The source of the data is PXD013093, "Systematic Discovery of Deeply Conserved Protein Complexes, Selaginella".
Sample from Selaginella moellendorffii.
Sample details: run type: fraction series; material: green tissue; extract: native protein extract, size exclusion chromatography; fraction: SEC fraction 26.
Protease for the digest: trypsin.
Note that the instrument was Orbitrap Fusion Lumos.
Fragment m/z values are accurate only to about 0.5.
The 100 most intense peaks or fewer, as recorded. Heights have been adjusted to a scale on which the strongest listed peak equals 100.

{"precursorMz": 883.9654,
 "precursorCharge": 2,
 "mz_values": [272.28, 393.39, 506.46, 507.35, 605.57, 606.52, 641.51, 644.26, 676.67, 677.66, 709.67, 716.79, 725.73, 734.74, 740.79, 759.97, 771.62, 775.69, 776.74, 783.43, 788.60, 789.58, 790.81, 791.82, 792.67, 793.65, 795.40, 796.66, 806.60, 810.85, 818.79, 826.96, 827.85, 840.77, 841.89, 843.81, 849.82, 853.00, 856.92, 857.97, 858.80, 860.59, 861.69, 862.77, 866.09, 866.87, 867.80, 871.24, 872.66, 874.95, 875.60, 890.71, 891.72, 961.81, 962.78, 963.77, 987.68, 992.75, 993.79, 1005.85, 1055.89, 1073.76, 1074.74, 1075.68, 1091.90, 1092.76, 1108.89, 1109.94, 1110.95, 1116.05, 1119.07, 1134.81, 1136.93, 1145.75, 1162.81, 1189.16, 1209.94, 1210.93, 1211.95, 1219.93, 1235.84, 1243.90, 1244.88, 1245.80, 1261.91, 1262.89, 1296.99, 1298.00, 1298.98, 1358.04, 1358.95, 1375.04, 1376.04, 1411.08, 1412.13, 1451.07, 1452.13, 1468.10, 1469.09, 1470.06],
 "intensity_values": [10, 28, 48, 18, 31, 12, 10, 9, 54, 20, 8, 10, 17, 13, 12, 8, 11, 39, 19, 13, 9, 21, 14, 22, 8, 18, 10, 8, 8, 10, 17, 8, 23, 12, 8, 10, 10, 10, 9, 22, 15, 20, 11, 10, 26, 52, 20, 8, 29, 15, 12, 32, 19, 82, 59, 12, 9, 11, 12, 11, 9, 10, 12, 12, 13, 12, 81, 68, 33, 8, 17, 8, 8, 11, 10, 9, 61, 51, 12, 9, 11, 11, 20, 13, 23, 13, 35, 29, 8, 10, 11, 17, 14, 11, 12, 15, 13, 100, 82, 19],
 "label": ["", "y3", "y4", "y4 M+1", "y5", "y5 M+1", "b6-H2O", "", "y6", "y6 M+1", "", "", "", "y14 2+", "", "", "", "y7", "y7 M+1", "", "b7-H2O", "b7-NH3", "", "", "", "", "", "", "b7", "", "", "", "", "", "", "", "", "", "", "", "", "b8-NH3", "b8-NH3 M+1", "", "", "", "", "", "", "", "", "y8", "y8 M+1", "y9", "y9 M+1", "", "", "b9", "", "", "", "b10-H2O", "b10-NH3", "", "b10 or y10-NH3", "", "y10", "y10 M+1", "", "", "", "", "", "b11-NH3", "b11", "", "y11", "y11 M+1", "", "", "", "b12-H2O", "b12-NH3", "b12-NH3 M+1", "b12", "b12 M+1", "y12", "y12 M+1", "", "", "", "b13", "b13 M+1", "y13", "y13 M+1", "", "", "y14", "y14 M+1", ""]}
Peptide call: WIGNSTFADVAVIFAR (very strong, 99%)
Elemental formula: C83H123N21O22
Monoisotopic mass: 1765.9152 Da
Matched intensity: 62%
Cleavages seen: 12 of 15
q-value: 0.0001
Neutral mass: 1765.916 Da
Order taken from the database: W1-I2, F14-R16